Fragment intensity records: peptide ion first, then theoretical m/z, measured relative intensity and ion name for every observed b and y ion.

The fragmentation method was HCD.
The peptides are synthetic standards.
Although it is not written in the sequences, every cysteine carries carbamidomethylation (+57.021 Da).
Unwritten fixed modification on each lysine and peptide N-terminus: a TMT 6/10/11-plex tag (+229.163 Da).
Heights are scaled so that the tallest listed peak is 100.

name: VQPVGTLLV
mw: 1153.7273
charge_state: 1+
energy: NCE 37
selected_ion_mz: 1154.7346
ions:
  231.170: 2  # y2
  329.239: 77  # b1
  457.297: 100  # b2
  554.350: 11  # b3
  653.418: 12  # b4
  698.445: 2  # y7
  710.440: 11  # b5
  811.488: 15  # b6
  924.572: 6  # b7
  1037.656: 2  # b8

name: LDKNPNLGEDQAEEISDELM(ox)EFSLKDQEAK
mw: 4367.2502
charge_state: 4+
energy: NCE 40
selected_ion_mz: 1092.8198
ions:
  343.254: 33  # b1
  376.276: 75  # y1
  408.273: 8  # b3(2+)
  447.313: 40  # y2
  458.281: 55  # b2
  465.295: 48  # b4(2+)
  513.821: 11  # b5(2+)
  570.843: 86  # b6(2+)
  576.355: 20  # y3
  588.853: 9  # y6(2+)
  627.385: 30  # b7(2+)
  645.395: 9  # y7(2+)
  655.895: 19  # b8(2+)
  688.911: 10  # y8(2+)
  704.414: 54  # y4
  720.417: 29  # b9(2+)
  762.445: 18  # y9(2+)
  777.930: 100  # b10(2+)
  815.539: 10  # b3
  819.441: 45  # y5
  826.967: 14  # y10(2+)
  841.959: 33  # b11(2+)
  877.478: 28  # b12(2+)
  929.582: 48  # b4
  941.999: 37  # b13(2+)
  1006.520: 37  # b14(2+)
  1140.678: 19  # b6
  1176.699: 16  # y6
  1289.783: 10  # y7
  1376.815: 12  # y8
  1523.883: 10  # y9

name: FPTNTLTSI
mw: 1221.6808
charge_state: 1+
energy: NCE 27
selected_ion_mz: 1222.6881
ions:
  320.182: 2  # y3
  377.239: 98  # b1
  474.291: 7  # b2
  575.339: 20  # b3
  689.382: 36  # b4
  790.430: 56  # b5
  846.457: 100  # y8
  903.514: 88  # b6
  1004.561: 75  # b7
  1091.593: 44  # b8

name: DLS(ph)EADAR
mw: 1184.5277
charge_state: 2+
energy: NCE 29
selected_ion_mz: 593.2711
ions:
  175.119: 6  # y1
  246.156: 100  # y2
  345.197: 6  # b1
  361.183: 2  # y3
  432.220: 4  # y4
  458.281: 2  # b2
  561.263: 5  # y5
  825.359: 1  # b5
  940.386: 11  # b6

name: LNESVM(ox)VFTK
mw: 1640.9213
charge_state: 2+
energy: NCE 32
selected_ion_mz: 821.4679
ions:
  343.254: 32  # b1
  376.276: 100  # y1
  457.297: 13  # b2
  477.323: 27  # y2
  485.286: 9  # y6(2+)
  586.340: 36  # b3
  624.392: 31  # y3
  673.372: 28  # b4
  723.460: 17  # y4
  772.440: 31  # b5
  919.476: 11  # b6
  1018.544: 9  # b7
  1056.596: 14  # y7
  1266.660: 16  # b9
  1299.682: 9  # y9

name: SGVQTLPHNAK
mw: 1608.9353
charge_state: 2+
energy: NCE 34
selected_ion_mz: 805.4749
ions:
  317.202: 8  # b1
  374.224: 7  # b2
  376.276: 14  # y1
  398.237: 2  # y5(2+)
  447.313: 15  # y2
  473.292: 15  # b3
  525.301: 2  # b8(2+)
  561.356: 18  # y3
  582.322: 4  # b9(2+)
  601.351: 19  # b4
  617.841: 3  # b10(2+)
  698.415: 9  # y4
  702.398: 36  # b5
  795.467: 100  # y5
  815.482: 57  # b6
  908.552: 8  # y6
  912.535: 3  # b7
  1009.599: 11  # y7
  1049.594: 6  # b8
  1137.658: 5  # y8
  1163.637: 5  # b9
  1234.674: 3  # b10
  1293.748: 4  # y10

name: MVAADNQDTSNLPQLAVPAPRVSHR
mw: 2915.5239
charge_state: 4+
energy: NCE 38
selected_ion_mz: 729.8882
ions:
  175.119: 22  # y1
  312.178: 2  # y2
  340.202: 3  # y9(3+)
  361.211: 9  # b1
  460.279: 27  # b2
  476.613: 5  # y13(3+)
  509.799: 6  # y9(2+)
  531.316: 32  # b3
  545.317: 12  # y10(2+)
  601.859: 18  # y11(2+)
  602.353: 36  # b4
  665.889: 9  # y12(2+)
  714.415: 100  # y13(2+)
  717.380: 31  # b5
  751.432: 2  # y6
  770.957: 9  # y14(2+)
  827.979: 9  # y15(2+)
  831.423: 12  # b6
  871.495: 10  # y16(2+)
  919.522: 8  # y8
  922.018: 6  # y17(2+)
  959.482: 5  # b7
  979.532: 5  # y18(2+)
  1074.509: 4  # b8
  1376.631: 2  # b11

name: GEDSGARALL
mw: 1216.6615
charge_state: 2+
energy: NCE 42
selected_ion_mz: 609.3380
ions:
  132.102: 8  # y1
  245.186: 12  # y2
  287.192: 12  # b1
  416.234: 23  # b2
  451.730: 63  # b7(2+)
  466.246: 6  # y9(2+)
  472.324: 5  # y4
  487.249: 15  # b8(2+)
  531.261: 100  # b3
  543.361: 2  # y5
  543.791: 12  # b9(2+)
  600.383: 6  # y6
  618.293: 21  # b4
  675.315: 68  # b5
  687.415: 99  # y7
  746.352: 32  # b6
  802.442: 14  # y8
  902.453: 2  # b7
  931.484: 5  # y9

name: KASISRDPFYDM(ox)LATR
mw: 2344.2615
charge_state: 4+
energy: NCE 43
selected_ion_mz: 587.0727
ions:
  175.119: 71  # y1
  276.167: 12  # y2
  294.218: 12  # b1(2+)
  329.736: 8  # b2(2+)
  347.204: 22  # y3
  367.910: 16  # b6(3+)
  373.252: 27  # b3(2+)
  406.252: 100  # b7(3+)
  429.794: 23  # b4(2+)
  438.603: 4  # b8(3+)
  460.288: 22  # y4
  473.310: 23  # b5(2+)
  487.626: 12  # b9(3+)
  541.980: 12  # b10(3+)
  551.361: 6  # b6(2+)
  580.322: 86  # b11(3+)
  587.428: 8  # b1
  607.323: 4  # y5
  608.874: 14  # b7(2+)
  629.334: 5  # b12(3+)
  730.935: 4  # b9(2+)
  745.497: 4  # b3
  869.980: 19  # b11(2+)
  1129.535: 3  # y9

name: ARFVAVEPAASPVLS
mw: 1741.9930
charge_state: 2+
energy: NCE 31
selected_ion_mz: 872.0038
ions:
  219.134: 16  # y2
  301.207: 2  # b1
  318.202: 1  # y3
  415.255: 44  # y4
  457.308: 3  # b2
  501.800: 18  # b7(2+)
  502.287: 18  # y5
  550.327: 13  # b8(2+)
  585.845: 27  # b9(2+)
  621.364: 47  # b10(2+)
  664.880: 100  # b11(2+)
  703.445: 4  # b4
  713.406: 17  # b12(2+)
  741.414: 11  # y8
  762.940: 89  # b13(2+)
  774.482: 4  # b5
  819.482: 28  # b14(2+)
  870.457: 2  # y9
  873.551: 15  # b6
  1002.593: 36  # b7
  1170.683: 9  # b9
  1241.720: 18  # b10
  1328.752: 29  # b11
  1524.874: 2  # b13

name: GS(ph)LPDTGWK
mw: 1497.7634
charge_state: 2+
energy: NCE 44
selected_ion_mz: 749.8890
ions:
  287.192: 84  # b1
  376.276: 100  # y1
  454.190: 11  # b2
  562.355: 27  # y2
  619.377: 35  # y3
  720.424: 53  # y4
  779.354: 2  # b5
  835.451: 9  # y5
  932.504: 37  # y6
  1045.588: 5  # y7

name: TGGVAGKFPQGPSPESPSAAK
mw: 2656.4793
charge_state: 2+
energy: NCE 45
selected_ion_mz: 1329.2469
ions:
  331.218: 24  # b1
  376.276: 79  # y1
  388.239: 20  # b2
  445.261: 89  # b3
  447.313: 52  # y2
  518.350: 32  # y3
  544.329: 69  # b4
  605.382: 31  # y4
  615.366: 56  # b5
  672.388: 44  # b6
  701.416: 10  # b10(2+)
  702.435: 100  # y5
  789.467: 46  # y6
  821.969: 4  # b13(2+)
  918.509: 7  # y7
  1015.562: 39  # y8
  1029.646: 75  # b7
  1102.594: 4  # y9
  1176.714: 21  # b8
  1199.647: 8  # y10
  1256.668: 9  # y11
  1401.825: 7  # b10